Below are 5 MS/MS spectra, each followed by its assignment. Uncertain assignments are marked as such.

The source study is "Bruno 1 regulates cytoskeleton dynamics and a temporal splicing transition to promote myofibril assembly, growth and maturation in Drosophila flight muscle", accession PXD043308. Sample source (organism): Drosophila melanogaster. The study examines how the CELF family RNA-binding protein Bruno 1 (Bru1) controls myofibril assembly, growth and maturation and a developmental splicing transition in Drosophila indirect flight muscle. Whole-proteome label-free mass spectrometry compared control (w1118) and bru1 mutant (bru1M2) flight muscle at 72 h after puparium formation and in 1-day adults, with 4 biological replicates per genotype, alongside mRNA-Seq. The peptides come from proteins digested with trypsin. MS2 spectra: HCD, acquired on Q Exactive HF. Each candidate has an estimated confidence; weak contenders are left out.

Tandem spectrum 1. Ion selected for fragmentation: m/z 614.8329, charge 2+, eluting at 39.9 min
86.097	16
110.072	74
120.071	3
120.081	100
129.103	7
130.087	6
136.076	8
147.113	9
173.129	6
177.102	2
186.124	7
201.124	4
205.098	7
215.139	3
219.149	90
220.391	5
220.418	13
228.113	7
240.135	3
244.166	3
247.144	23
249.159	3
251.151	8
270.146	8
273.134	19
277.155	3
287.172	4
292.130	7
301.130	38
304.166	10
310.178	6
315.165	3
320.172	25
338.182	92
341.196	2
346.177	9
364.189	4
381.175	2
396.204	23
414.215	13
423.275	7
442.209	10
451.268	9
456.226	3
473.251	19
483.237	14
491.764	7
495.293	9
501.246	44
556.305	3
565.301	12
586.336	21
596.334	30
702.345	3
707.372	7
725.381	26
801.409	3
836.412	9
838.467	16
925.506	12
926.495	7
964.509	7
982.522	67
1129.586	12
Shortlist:
1. VFGSLETK[Carbamidomethyl]YK, fairly confident
Molecular formula: C57H89N13O17
Explained peaks:
  86.097 imm L/I
  120.081 imm F
  129.103 y1-18
  130.087 y1-17
  136.076 imm Y
  147.113 y1
  173.129 int. SL-28
  177.102 int. FG-28
  201.124 int. SL
  205.098 int. FG
  219.149 a2
  247.144 b2
  287.172 int. TK[Carbamidomethyl]
  292.130 int. FGS
  304.166 b3
  310.178 y2
  491.764 y8^2
  495.293 y3
  565.301 y9^2
  596.334 y4
  707.372 y5-18
  725.381 y5
  838.467 y6
  925.506 y7
  964.509 y8-18
  982.522 y8
  1129.586 y9

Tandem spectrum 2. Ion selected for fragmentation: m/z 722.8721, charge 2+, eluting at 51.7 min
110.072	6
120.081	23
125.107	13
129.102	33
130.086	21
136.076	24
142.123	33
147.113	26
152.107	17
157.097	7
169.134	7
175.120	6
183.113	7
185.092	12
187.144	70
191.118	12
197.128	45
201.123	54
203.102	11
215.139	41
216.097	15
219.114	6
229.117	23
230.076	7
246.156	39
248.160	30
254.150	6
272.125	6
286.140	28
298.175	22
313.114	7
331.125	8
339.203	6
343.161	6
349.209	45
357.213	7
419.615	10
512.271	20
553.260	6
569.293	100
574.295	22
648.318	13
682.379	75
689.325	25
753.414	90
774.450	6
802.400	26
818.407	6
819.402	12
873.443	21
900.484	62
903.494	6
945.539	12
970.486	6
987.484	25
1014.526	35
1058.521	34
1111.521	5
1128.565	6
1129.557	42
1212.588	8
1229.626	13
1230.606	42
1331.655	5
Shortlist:
1. LTTN[Deamidated]NFALGYTTK, confident
Molecular formula: C65H101N15O22
Explained peaks:
  120.081 imm F
  129.102 y1-18
  130.086 y1-17
  136.076 imm Y
  147.113 y1
  185.092 int. TT-18
  187.144 a2
  191.118 int. FA-28
  197.128 b2-18
  203.102 int. TT
  215.139 b2
  219.114 int. FA
  230.076 int. N[Deamidated]N
  248.160 y2
  298.175 b3-18
  313.114 int. TN[Deamidated]N-18
  331.125 int. TN[Deamidated]N
  349.209 y3
  512.271 y4
  569.293 y5
  682.379 y6
  753.414 y7
  900.484 y8
  1014.526 y9
  1129.557 y10
  1212.588 y11-18
  1230.606 y11
  1331.655 y12

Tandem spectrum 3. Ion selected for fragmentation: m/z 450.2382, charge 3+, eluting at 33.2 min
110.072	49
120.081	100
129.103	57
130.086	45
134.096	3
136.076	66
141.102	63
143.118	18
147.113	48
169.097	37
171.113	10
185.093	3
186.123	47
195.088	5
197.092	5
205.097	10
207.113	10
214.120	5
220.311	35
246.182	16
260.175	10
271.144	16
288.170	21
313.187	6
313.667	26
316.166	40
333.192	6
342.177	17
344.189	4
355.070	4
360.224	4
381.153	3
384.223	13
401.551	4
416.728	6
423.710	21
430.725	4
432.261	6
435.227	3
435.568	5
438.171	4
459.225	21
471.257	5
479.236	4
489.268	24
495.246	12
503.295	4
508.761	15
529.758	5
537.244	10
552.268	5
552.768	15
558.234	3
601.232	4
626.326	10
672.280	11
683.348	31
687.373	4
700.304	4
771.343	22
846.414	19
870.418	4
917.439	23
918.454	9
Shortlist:
1. FK[Carbamidomethyl]VAYGHENVK, tentative
2. [Carbamidomethyl]-FKVAYGHENVK, tentative
Explained peaks, assuming the first:
  110.072 imm H
  120.081 imm F
  129.103 y1-18
  130.086 y1-17
  136.076 imm Y
  143.118 int. VA-28
  147.113 y1
  171.113 int. VA
  186.123 int. NV-28
  195.088 int. GH
  214.120 int. NV
  246.182 y2
  313.667 y5^2
  316.166 b2-17
  333.192 b2
  342.177 y6^2
  360.224 y3
  381.153 int. HEN
  423.710 y7^2
  430.725 b7^2
  432.261 b3
  438.171 int. GHEN
  459.225 y8^2
  471.257 y4-18
  489.268 y4
  495.246 b8^2
  503.295 b4
  508.761 y9^2
  552.268 b9^2
  626.326 y5
  683.348 y6
  846.414 y7

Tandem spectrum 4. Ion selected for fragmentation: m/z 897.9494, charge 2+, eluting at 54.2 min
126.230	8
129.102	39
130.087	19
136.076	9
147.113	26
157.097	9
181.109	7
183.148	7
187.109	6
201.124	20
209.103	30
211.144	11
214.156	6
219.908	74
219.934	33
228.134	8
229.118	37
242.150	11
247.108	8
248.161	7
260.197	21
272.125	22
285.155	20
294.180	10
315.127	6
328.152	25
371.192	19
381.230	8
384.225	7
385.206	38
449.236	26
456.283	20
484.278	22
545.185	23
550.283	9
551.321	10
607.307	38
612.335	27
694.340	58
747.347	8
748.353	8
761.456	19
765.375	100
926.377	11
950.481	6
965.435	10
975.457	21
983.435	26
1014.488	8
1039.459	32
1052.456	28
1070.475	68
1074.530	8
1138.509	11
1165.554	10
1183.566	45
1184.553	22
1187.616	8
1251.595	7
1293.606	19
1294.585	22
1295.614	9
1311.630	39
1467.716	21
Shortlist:
1. LDVGVQLSW[Dioxidation]ASGTSNTK, fairly confident
Molecular formula: C76H123N21O29
Explained peaks:
  129.102 y1-18
  130.087 y1-17
  147.113 y1
  157.097 int. VG
  201.124 a2
  214.156 int. QL-28
  228.134 int. VQ
  229.118 b2
  242.150 int. QL
  248.161 y2
  272.125 int. DVG
  285.155 int. GVQ
  371.192 int. DVGV
  384.225 int. VGVQ
  385.206 b4
  449.236 y4
  456.283 a5
  484.278 b5
  550.283 y5
  607.307 y6
  612.335 b6
  694.340 y7
  748.353 y8-17
  765.375 y8
  965.435 y9-18
  983.435 y9
  1052.456 y10-18
  1070.475 y10
  1165.554 y11-18
  1183.566 y11
  1293.606 y12-18
  1294.585 y12-17
  1311.630 y12
  1467.716 y14

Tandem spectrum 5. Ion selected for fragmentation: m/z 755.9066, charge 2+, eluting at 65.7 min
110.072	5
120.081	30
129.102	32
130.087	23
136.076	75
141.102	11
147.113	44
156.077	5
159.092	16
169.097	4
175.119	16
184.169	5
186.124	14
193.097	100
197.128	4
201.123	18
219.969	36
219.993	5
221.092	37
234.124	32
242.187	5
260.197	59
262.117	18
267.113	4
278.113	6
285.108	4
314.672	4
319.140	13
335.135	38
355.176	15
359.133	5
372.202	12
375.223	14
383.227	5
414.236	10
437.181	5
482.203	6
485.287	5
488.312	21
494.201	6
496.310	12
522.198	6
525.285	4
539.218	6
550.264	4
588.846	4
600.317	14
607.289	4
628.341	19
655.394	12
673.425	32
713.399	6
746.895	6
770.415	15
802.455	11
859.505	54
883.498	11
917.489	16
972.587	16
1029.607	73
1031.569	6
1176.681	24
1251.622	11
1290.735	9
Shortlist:
1. GYNFGLWK[Carbamidomethyl]LDLK, fairly confident
Molecular formula: C73H107N17O18
Explained peaks:
  120.081 imm F
  129.102 y1-18
  130.087 y1-17
  136.076 imm Y
  147.113 y1
  159.092 imm W
  193.097 a2
  221.092 b2
  234.124 int. NF-28
  242.187 y2-18
  260.197 y2
  262.117 int. NF
  278.113 int. YN
  319.140 int. NFG
  335.135 b3
  372.202 int. WK[Carbamidomethyl]
  375.223 y3
  414.236 int. K[Carbamidomethyl]LD
  482.203 b4
  485.287 int. LWK[Carbamidomethyl]
  488.312 y4
  522.198 b5-17
  588.846 y9^2
  600.317 int. WK[Carbamidomethyl]LD
  673.425 y5
  746.895 parent-18^2
  859.505 y6
  972.587 y7
  1029.607 y8
  1176.681 y9
  1251.622 b10
  1290.735 y10